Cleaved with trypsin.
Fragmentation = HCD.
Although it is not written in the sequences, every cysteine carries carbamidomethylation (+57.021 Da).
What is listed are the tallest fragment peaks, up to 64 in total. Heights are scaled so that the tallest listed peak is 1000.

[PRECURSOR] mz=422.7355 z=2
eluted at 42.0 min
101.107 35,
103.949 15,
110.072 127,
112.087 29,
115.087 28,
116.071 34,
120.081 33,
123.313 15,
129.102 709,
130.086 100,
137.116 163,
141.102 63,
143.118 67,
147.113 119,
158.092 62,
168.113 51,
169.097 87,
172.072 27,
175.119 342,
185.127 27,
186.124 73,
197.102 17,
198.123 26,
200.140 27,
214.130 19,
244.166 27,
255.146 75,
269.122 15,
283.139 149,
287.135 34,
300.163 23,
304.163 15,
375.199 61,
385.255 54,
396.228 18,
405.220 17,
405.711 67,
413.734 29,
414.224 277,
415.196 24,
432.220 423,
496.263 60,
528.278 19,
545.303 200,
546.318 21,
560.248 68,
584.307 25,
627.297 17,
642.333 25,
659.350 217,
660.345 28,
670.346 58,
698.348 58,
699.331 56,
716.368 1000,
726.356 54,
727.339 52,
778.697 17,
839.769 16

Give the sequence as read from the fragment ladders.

The 2+ precursor at m/z 422.7355 corresponds to a neutral mass of 843.456 Da.

Reading from the C-terminal end, the y series starts at water plus a proton (19.018):
y1 175.119: +156.101 = R
y2 304.163: +129.044 = E
y3 375.199: +71.036 = A
y4 432.220: +57.021 = G
y5 545.303: +113.083 = L/I
y6 659.350: +114.047 = N
y7 716.368: +57.018 = G
From the last y ion to the whole peptide (MH+): 128.10 = K

b ions, from the N-terminus, starting at a proton (1.007):
b2 186.124: +185.117 = a mass that would fit G + K
b3 300.163: +114.039 = N
b? 670.346: +370.183 = a gap, not read here
From the end of the b ladder to the whole peptide (MH+, less water): 156.11 = R

KGNLGAER matches; calculated mass 843.456 Da. These steps cannot tell L from I.

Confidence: secure, 99%
Ion assignments:
a1+: 101.107
Imm-R-NH3: 112.087
y1-NH3+: 158.092
b2-H2O+: 168.113
b2-NH3+: 169.097
int. GN: 172.072
y1+: 175.119
b2+: 186.124
b4-H2O++: 198.123
b3-NH3+: 283.139
y2-NH3+: 287.135
b3+: 300.163
y2+: 304.163
y3+: 375.199
b4-NH3+: 396.228
precursor-H2O++: 413.734
precursor-NH3++: 414.224
y4-NH3+: 415.196
y4+: 432.220
y5-NH3+: 528.278
y5+: 545.303
y6+: 659.350
b7+: 670.346
y7+: 716.368